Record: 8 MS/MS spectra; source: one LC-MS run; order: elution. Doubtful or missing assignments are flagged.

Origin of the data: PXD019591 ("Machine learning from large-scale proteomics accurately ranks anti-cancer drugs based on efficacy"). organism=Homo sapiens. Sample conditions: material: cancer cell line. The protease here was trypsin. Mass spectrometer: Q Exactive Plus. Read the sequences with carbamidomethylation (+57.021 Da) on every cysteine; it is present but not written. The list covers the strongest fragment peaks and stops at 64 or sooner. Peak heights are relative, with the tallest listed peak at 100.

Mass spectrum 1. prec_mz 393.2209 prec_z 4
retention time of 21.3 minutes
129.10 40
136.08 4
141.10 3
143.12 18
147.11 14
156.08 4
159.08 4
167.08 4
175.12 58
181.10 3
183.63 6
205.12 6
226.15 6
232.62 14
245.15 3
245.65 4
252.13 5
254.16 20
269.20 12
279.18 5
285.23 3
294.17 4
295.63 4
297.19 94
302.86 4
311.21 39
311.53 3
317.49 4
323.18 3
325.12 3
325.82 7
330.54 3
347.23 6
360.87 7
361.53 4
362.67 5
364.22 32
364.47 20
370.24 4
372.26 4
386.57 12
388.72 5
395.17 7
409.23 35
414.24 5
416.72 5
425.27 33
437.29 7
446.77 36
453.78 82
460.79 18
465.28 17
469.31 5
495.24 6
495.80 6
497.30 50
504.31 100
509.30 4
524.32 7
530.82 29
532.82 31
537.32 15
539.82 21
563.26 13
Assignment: no reliable match

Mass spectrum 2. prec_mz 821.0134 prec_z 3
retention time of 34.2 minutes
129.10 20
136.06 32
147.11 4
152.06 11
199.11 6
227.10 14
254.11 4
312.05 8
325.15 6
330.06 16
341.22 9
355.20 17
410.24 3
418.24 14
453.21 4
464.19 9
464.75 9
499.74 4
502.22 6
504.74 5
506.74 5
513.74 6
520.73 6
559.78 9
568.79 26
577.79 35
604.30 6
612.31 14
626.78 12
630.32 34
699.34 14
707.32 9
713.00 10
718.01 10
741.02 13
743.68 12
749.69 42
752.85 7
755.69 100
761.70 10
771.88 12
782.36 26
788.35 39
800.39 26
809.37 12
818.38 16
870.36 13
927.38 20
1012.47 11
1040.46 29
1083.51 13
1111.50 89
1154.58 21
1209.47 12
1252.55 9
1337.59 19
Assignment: no reliable match

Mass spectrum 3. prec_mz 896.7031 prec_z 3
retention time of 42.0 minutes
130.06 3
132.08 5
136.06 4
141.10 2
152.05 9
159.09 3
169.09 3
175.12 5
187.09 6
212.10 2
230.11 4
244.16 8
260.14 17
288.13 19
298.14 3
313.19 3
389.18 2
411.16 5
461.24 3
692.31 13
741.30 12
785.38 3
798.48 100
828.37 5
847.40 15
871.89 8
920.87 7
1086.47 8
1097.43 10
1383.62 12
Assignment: unknown

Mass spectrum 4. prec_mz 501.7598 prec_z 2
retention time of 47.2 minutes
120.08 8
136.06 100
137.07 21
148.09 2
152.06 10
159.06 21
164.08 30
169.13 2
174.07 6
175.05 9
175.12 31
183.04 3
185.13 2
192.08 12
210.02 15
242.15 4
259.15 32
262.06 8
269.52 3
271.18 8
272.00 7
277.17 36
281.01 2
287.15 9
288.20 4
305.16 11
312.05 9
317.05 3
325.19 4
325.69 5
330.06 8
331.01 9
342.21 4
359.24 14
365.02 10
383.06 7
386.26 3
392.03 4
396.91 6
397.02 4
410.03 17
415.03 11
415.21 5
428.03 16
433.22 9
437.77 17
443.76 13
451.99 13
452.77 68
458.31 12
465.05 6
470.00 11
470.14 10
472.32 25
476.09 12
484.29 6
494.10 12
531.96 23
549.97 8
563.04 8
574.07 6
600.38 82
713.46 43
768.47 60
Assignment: not identified

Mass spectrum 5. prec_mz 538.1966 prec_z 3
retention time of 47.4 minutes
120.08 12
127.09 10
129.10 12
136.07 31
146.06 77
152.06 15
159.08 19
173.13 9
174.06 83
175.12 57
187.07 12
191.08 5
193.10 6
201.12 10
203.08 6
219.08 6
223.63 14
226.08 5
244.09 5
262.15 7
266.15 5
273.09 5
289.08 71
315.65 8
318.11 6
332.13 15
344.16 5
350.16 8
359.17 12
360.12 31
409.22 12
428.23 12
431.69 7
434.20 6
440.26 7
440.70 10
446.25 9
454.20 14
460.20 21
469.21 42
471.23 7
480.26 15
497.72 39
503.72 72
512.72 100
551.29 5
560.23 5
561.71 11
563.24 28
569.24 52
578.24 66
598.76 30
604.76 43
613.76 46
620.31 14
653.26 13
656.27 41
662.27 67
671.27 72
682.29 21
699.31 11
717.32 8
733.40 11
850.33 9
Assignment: unknown

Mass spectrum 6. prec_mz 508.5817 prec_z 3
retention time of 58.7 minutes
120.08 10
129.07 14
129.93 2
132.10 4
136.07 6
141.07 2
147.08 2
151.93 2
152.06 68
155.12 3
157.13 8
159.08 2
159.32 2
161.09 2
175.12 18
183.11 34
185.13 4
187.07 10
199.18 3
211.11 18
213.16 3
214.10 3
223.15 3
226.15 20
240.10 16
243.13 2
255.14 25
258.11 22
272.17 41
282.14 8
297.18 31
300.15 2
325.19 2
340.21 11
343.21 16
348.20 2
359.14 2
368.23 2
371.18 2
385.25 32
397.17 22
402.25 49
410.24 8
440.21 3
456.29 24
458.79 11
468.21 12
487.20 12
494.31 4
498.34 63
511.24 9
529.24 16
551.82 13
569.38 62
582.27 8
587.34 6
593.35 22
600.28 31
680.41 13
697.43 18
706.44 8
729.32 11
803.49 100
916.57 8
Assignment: IGS(+79.97)MTGAEQALLPR, probability 50% or IGSMT(+79.97)GAEQALLPR, probability 45%
Same sequence; the site is what is uncertain.
Annotated peaks for the leading candidate:
* 175.12 = y1
* 240.10 = internal-GAE-H2O
* 255.14 = y2-NH3
* 258.11 = internal-GAE
* 272.17 = y2
* 368.23 = y3-NH3
* 371.18 = b4-H3PO4
* 385.25 = y3
* 498.34 = y4
* 529.24 = b6-H3PO4
* 569.38 = y5
* 600.28 = b7-H3PO4
* 680.41 = y6-NH3
* 697.43 = y6
* 729.32 = b8-H3PO4

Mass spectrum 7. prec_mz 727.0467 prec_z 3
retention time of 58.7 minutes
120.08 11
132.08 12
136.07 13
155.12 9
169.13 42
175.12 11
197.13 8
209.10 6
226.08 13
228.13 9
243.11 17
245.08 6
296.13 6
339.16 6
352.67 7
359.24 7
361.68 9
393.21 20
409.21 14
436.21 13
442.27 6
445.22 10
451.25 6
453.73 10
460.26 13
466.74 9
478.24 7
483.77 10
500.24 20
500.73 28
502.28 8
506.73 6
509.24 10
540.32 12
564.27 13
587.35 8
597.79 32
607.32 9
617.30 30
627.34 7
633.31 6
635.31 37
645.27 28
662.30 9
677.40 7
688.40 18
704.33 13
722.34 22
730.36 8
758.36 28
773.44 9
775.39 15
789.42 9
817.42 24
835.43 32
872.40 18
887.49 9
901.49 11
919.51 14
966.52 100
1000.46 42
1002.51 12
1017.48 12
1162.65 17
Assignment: not identified

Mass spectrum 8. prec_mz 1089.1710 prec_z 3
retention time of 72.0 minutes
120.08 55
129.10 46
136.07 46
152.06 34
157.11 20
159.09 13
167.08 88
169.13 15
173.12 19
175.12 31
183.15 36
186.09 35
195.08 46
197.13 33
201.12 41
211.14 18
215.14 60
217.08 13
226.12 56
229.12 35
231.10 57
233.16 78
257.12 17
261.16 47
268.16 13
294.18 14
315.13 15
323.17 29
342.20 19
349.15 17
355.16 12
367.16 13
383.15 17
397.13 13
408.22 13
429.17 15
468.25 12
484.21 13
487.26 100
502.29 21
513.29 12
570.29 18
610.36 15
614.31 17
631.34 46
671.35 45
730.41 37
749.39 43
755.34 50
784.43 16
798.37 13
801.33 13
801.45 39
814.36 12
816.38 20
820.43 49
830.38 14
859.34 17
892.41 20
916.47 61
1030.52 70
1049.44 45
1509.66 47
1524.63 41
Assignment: no confident match